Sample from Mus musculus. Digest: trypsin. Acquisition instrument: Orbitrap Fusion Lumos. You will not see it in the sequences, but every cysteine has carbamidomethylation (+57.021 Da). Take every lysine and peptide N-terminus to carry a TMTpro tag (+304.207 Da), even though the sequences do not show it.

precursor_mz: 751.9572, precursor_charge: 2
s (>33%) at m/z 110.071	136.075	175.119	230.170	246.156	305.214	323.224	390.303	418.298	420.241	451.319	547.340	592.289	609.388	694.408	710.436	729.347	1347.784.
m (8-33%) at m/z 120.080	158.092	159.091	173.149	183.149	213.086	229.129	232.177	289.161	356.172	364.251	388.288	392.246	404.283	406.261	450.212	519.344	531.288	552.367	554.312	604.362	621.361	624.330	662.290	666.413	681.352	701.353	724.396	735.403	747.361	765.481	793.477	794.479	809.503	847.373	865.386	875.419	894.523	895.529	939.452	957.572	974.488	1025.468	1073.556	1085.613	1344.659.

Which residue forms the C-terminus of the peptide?
K, lysine.

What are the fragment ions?
y1 +K	451.319
y2 +T	552.367
y3 +G	609.388
y4 +T	710.436
y5 +V	809.503
y7 +EF	1085.613
b1 +I	418.298
b2 +E	547.340
b3 +F	694.408
b4 +V	793.477
b5 +T	894.523
a1	390.303
a2	519.344
a3	666.413
a4	765.481
imm(F)	120.080
cleaved tag	305.214
b4 13C	794.479
b5 13C	895.529

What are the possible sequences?
IEFVTGTK, 99%

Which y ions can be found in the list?
y1, y2, y3, y4, y5 and y7.

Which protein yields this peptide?
SAP30-binding protein (Sap30bp, Q02614), residues 221 to 228.

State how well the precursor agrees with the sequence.
A theoretical m/z of 751.9573 puts the error at -0.2 ppm.

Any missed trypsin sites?
No.